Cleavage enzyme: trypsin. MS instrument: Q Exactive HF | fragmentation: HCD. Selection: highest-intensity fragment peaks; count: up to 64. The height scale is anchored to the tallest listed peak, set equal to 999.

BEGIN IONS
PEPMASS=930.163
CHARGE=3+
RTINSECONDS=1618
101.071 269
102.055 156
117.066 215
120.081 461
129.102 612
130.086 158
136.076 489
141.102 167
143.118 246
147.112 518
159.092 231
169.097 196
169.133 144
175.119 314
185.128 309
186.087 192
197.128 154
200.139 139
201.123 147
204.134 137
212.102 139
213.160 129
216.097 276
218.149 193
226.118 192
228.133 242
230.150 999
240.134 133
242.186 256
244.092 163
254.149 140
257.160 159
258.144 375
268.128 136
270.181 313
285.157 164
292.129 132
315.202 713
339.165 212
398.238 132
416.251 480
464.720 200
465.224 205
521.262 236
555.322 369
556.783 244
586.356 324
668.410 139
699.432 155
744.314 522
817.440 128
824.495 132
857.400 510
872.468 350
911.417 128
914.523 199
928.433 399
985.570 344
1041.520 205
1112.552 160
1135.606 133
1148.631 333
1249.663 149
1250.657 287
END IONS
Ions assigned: 147.112 (y1+ +K); 218.149 (y2+ +A); 315.202 (y3+ +P); 416.251 (y4+ +T); 586.356 (y6+ +GL); 699.432 (y7+ +I); 914.523 (y9+ +SQ); 985.570 (y10+ +A); 1148.631 (y11+ +Y); 1249.663 (y12+ +T); 258.144 (b2+ +(cam)-SL); 744.314 (b6+); 857.400 (b7+ +I); 928.433 (b8+ +A); 1041.520 (b9+ +L); 1112.552 (b10+ +A); 129.102 (y1-H2O+); 130.086 (y1-NH3+); 200.139 (y2-H2O+); 201.123 (y2-NH3+); 398.238 (y4-H2O+); 240.134 (b2-H2O+); 911.417 (b8-NH3+); 117.066 (a1+); 230.150 (a2+); 141.102 (int. PA-CO); 169.097 (int. PA); 185.128 (int. IA); 213.160 (int. VI); 216.097 (int. NT); 228.133 (int. IN); 244.092 (int. DQ); 101.071 (immonium Q); 136.076 (immonium Y)
Putative peptide: (cam)-SLDDQQIALAVINTTYASQIGLTPAK
Confidence in the match: weak, 45%